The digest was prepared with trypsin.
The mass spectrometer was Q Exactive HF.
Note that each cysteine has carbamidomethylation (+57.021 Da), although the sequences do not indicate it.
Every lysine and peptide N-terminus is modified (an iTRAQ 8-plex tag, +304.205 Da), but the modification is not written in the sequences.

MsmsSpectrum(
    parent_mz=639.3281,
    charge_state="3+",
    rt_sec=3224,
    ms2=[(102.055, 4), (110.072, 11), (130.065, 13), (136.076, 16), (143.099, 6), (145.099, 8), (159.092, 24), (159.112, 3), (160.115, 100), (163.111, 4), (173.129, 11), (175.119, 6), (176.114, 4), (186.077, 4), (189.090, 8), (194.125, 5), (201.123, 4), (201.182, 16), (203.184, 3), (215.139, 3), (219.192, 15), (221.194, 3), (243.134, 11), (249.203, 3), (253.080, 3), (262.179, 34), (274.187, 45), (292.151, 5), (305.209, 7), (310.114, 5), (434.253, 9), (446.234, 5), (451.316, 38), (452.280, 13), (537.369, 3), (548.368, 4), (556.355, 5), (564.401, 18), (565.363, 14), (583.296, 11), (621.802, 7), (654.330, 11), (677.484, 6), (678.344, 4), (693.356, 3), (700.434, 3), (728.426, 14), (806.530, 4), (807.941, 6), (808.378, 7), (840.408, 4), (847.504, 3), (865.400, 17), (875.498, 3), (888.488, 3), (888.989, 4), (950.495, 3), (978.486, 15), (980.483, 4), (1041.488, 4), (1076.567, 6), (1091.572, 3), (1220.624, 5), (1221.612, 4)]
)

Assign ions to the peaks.
m/z 110.07: immonium H
m/z 136.08: immonium Y
m/z 159.09: immonium W
m/z 175.12: y1
m/z 274.19: y2
m/z 292.15: y5^2
m/z 310.11: internal HGD
m/z 446.23: y4
m/z 452.28: b1
m/z 537.37: a2
m/z 565.36: b2
m/z 583.30: y5
m/z 654.33: y6
m/z 700.43: a3
m/z 728.43: b3
m/z 840.41: y7
m/z 847.50: a4
m/z 875.50: b4
m/z 1041.49: y9
m/z 1076.57: b6

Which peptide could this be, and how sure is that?
- FLYFSNWAHGDVR (prob. 99%)

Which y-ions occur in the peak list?
y1, y2, y4, y5, y6, y7 and y9.

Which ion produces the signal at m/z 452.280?
The annotation at m/z 452.280 is b1, which stands for the first residue (F), charge 1+.